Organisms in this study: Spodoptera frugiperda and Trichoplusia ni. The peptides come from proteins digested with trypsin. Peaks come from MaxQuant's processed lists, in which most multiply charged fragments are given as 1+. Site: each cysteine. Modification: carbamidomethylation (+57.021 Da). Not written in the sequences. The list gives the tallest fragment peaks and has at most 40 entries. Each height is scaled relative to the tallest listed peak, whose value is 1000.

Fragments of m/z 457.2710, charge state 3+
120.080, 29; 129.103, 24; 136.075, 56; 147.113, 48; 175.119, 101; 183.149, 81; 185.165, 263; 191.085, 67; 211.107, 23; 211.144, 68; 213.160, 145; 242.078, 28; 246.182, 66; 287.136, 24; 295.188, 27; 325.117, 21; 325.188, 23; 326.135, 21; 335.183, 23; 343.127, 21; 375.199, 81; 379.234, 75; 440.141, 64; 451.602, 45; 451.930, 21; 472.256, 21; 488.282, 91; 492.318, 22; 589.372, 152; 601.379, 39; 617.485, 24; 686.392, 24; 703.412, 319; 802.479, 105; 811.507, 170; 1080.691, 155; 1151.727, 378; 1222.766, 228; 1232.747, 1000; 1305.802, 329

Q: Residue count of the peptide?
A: A total of 12 residues.

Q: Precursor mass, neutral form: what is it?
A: 1368.791 Da, obtained as 3 × (m/z − 1.00728).

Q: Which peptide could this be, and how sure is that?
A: M(+15.99)AALRPLLLAER
Probability: 0.99

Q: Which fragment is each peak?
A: 175.119: y1, 375.199: y3, 488.282: y4, 811.507: y7, 1080.691: y9, 1151.727: y10, 1222.766: y11, 287.136: y2-NH3, 191.085: a2

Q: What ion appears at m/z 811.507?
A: m/z 811.507 corresponds to y7, i.e. the last 7 residues (PLLLAER), charge 1+.

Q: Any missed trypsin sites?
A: Missed sites: 0.

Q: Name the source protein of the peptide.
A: Menin (LOC118265296, A0A9R0EHK5, Spodoptera frugiperda), residues 516 to 527 (shared; other genes: 1).